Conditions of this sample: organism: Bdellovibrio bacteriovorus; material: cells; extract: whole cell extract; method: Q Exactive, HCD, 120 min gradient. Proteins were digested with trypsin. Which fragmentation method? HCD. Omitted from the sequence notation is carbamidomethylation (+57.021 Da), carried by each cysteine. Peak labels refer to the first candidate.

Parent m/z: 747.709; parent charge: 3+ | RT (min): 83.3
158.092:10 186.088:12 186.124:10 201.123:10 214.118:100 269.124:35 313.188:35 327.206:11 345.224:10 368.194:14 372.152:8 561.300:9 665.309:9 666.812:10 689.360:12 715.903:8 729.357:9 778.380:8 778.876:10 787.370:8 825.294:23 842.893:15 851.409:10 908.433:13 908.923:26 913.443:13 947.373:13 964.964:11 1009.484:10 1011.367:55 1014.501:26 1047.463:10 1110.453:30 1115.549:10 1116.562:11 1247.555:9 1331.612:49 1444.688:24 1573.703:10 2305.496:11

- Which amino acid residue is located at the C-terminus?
  R (arginine).

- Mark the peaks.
  158.092 is y1-NH3, 186.124 is a2, 201.123 is int. IS, 214.118 is b2, 313.188 is b3, 327.206 is int. NVL, 345.224 is y3, 372.152 is int. NQE, 561.300 is y5, 689.360 is y6, 778.380 is y14-H2O++, 778.876 is y14-NH3++, 787.370 is y14++, 842.893 is y15-NH3++, 851.409 is y15++, 908.433 is y16++, 913.443 is y8, 964.964 is y17++, 1014.501 is y9, 1115.549 is y10, 1331.612 is y12, 1444.688 is y13

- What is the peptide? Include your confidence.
  VNVLNQEISETTSHQSEGIR
Est. probability: 0.99

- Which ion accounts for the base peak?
  m/z 214.118 is due to b2, that is, the first 2 residues (VN), charge 1+.

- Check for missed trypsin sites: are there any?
  Count: 0.